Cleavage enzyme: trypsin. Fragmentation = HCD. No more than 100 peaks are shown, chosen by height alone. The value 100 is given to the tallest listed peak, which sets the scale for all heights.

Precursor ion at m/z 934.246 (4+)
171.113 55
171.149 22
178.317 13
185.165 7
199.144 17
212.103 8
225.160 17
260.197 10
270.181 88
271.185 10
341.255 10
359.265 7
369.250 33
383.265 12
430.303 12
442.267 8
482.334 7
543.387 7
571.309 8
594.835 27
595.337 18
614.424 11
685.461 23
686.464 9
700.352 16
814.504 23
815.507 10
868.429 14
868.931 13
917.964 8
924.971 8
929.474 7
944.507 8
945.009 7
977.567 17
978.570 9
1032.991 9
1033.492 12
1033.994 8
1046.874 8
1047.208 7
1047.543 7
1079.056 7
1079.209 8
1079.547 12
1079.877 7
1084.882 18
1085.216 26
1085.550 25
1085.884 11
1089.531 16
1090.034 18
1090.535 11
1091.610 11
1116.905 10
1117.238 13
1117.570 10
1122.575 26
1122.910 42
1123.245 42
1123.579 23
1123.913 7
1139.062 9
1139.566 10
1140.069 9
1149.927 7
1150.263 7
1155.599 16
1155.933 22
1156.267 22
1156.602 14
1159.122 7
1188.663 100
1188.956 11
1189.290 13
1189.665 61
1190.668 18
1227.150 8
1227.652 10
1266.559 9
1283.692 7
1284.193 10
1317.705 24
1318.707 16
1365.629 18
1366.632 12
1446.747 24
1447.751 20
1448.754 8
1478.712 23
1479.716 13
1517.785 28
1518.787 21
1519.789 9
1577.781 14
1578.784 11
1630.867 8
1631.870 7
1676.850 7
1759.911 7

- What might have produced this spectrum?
  1. AVVVLDENDNVLHSELVKEIAEEPNYEAALAVLK: 99%

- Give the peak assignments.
  1188.66 = y11 | 270.18 = b3 | 1189.67 = y11 M+1 | 171.11 = b2 | 1122.91 = y30+++ M+1 | 1123.25 = y30+++ M+2 | 369.25 = b4 | 1517.79 = y14 | 594.84 = y11++ | 1122.58 = y30+++ | 1085.22 = y29+++ M+1 | 1085.55 = y29+++ M+2 | 1317.71 = y12 | 1446.75 = y13 | 685.46 = y7 | 814.50 = y8 | 1123.58 = y30+++ M+3 | 1155.93 = y31+++ M+1 | 1156.27 = y31+++ M+2 | 171.15 = int. VV-CO | 1518.79 = y14 M+1 | 1447.75 = y13 M+1 | 1190.67 = y11 M+2 | 595.34 = y11++ M+1 | 1084.88 = y29+++ | 199.14 = int. VV | 977.57 = y9 | 1318.71 = y12 M+1 | 1155.60 = y31+++ | 1156.60 = y31+++ M+3 | 430.30 = y4 | 1085.88 = y29+++ M+3 | 614.42 = y6 | 1091.61 = y10 | 341.26 = y3-H2O | 260.20 = y2 | 1227.65 = y22++ M+1 | 271.19 = b3 M+1 | 1284.19 = y23++ M+1 | 815.51 = y8 M+1 | 1519.79 = y14 M+2 | 686.46 = y7 M+1 | 978.57 = y9 M+1 | 442.27 = int. KEIA | 1227.15 = y22++ | 1630.87 = y15 | 212.10 = int. PN | 944.51 = y17++ | 1448.75 = y13 M+2 | 543.39 = y5 | 359.27 = y3 | 1631.87 = y15 M+1 | 482.33 = b5 | 945.01 = y17++ M+1 | 1283.69 = y23++ | 1759.91 = y16

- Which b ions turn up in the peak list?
  b2, b3, b4 and b5.

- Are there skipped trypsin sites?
  Number missed: 1, directly after K18.

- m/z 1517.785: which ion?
  It is y14 at m/z 1517.785: the last 14 residues (AEEPNYEAALAVLK), charge 1+.

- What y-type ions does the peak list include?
  y2, y3, y4, y5, y6, y7, y8, y9, y10, y11, y12, y13, y14, y15, y16, y17, y22, y23, y29, y30 and y31.